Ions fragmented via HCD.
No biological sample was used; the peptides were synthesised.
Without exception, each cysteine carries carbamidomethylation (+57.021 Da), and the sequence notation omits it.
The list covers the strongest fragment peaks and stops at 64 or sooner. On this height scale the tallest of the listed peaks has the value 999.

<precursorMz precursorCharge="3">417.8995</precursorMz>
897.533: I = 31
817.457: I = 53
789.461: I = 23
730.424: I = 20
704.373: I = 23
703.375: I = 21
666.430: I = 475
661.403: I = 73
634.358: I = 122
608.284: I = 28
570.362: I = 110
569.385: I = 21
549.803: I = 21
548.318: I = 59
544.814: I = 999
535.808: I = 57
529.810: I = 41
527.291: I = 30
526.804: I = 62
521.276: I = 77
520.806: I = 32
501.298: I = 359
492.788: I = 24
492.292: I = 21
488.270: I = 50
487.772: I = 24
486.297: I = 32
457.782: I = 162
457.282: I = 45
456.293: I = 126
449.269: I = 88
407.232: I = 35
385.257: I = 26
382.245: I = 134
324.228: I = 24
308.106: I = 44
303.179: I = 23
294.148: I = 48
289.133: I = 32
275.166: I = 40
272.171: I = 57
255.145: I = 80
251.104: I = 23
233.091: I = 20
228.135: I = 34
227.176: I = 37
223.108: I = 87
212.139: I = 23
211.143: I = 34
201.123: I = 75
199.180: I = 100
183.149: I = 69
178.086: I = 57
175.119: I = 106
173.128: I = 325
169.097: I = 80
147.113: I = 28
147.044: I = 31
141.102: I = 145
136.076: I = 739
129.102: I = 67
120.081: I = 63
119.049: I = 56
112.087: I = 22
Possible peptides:
1) YSSPRIYLPR | almost certain
Elemental formula: C58H90N16O15
Calculated monoisotopic mass: 1250.6772 Da
Share of listed intensity explained: 52%
Bonds covered: 8 of 9
Peak assignments:
mz,ion
175.119,y1
272.171,y2
385.257,y3
548.318,y4
661.403,y5
457.782,y7²⁺
501.298,y8²⁺
544.814,y9²⁺
251.104,b2
704.373,b6
255.145,y2-NH3
897.533,y7-NH3
449.269,y7-NH3²⁺
492.292,y8-H2O²⁺
492.788,y8-NH3²⁺
535.808,y9-H2O²⁺
233.091,b2-H2O
223.108,a2
183.149,internal LP-CO
211.143,internal LP
112.087,imm R-NH3
136.076,imm Y